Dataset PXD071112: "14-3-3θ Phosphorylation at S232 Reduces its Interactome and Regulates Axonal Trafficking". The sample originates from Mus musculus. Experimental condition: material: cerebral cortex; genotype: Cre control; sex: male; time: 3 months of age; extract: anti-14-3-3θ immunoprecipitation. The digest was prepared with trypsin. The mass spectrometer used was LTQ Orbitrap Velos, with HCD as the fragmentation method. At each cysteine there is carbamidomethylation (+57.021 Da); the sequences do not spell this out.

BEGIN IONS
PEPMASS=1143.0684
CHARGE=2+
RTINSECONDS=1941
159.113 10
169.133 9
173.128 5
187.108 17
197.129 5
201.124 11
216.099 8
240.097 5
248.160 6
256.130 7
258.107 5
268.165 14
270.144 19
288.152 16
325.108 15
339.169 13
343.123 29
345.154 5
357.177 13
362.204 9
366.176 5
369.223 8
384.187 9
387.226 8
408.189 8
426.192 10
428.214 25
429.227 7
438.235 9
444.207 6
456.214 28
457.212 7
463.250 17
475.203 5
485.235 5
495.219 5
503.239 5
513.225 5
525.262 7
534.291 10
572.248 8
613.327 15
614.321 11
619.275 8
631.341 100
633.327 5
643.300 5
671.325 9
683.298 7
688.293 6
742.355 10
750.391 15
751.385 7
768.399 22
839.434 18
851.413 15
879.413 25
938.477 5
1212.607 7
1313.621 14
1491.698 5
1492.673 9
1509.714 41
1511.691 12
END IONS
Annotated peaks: y2 at 248.160 | y3 at 362.204 | y4 at 463.250 | y5 at 534.291 | y6 at 631.341 | y7 at 768.399 | y8 at 839.434 | y12 at 1313.621 | b2 at 187.108 | b4 at 387.226 | y6-H2O at 613.327 | y6-NH3 at 614.321 | y7-H2O at 750.391 | b3-H2O at 268.165 | a2 at 159.113 | internal-PAT at 270.144 | internal-PATN at 384.187 | internal-PATNT at 485.235 | internal-PVTCN at 572.248
Suggested sequence: VSVTSSSQPVTCNVAHPATNTK - fairly high, 90%
PTMs: only the fixed ones
Formula: C94H157N29O35S
Theoretical neutral mass: 2284.1118 Da
Share of listed intensity explained: 41%
Backbone bonds with an ion: 10 of 21
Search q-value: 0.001
Cleavage: one end was not made by the enzyme
Order not fixed by the main ion series: V1-S2, V3-T4, S5-V10, T11-V14, T21-K22